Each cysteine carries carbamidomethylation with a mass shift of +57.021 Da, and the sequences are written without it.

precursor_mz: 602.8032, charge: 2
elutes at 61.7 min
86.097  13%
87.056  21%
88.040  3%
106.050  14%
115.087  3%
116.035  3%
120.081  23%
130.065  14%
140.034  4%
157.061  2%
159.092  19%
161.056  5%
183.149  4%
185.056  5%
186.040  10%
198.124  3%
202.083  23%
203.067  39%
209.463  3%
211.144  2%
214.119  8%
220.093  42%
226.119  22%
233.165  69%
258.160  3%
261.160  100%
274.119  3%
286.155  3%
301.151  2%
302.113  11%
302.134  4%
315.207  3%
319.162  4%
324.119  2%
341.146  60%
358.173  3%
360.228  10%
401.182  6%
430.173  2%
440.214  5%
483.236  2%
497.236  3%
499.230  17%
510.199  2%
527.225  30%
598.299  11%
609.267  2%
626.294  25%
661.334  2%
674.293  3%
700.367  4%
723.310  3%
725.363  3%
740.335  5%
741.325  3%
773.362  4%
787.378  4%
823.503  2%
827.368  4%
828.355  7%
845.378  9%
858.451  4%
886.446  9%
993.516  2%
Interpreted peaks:
ion	m/z
immonium L/I	86.097
immonium N	87.056
y1-H2O+	88.040
y1+	106.050
immonium F	120.081
immonium W	159.092
int PQ-CO	198.124
y2-H2O+	202.083
y2-NH3+	203.067
int VN	214.119
y2+	220.093
int PQ	226.119
a2+	233.165
int WV-CO	258.160
b2+	261.160
int DW-CO	274.119
int WV	286.155
y3-H2O+	301.151
int DW	302.113
y3-NH3+	302.134
y3+	319.162
int PQD	341.146
b3+	360.228
int DWV	401.182
int QDW	430.173
int VPQD	440.214
int PQDW	527.225
int PQDWV	626.294
b6+	700.367
int PQDWVN	740.335
y7-H2O+	827.368
y7-NH3+	828.355
y7+	845.378
a7+	858.451
b7+	886.446
Top candidate: FLVPQDWVNS
Assignment confidence: 99%
Elemental formula: C57H81N13O16
Theoretical neutral mass: 1203.5924 Da
Share of listed intensity explained: 82%
Backbone bonds with an ion: 6 of 9
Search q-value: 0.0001
Measured neutral mass: 1203.592 Da
Order not fixed by the main ion series: F1-L2, P4-D6

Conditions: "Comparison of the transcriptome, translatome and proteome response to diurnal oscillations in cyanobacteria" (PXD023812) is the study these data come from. Sample origin: Synechocystis sp. PCC 6803 substr. GT-I. Peptides were produced with trypsin as the protease. The peptide ions were fragmented by HCD; the mass spectrometer was Q Exactive HF.